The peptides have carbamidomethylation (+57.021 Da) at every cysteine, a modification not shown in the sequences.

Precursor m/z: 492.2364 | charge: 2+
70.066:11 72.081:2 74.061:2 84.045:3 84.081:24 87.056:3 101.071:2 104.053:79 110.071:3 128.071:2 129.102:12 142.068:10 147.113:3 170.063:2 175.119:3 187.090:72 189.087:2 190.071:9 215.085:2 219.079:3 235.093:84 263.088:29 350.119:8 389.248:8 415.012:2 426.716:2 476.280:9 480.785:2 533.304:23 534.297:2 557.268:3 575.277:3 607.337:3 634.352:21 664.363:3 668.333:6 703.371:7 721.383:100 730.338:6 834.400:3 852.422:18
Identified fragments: imm. T 74.06, imm. K-17 84.08, imm. M 104.05, y1-18 129.10, y1 147.11, int. ST 189.09, int. MS 219.08, a2 235.09, b2 263.09, b3 350.12, y2 389.25, y7^2 426.72, y3 476.28, y4 533.30, y5 634.35, y6-18 703.37, y6 721.38, y7 852.42
Match: MMSTGSK[GG]K, confident, 99%
Mods: a diglycine remnant of ubiquitin on K7; Formula: C38H70N12O14S2; Error: +0.7 ppm; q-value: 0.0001; Organism: Mus musculus

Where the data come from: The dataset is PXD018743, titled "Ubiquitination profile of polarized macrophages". The origin of the sample is Mus musculus. Sample conditions: material: macrophages; treatment: lipopolysaccharide; extract: K-ε-GG ubiquitin remnant peptide enrichment. Proteins were subjected to digestion with trypsin. Tandem mass spectra were obtained on Q Exactive by means of HCD fragmentation.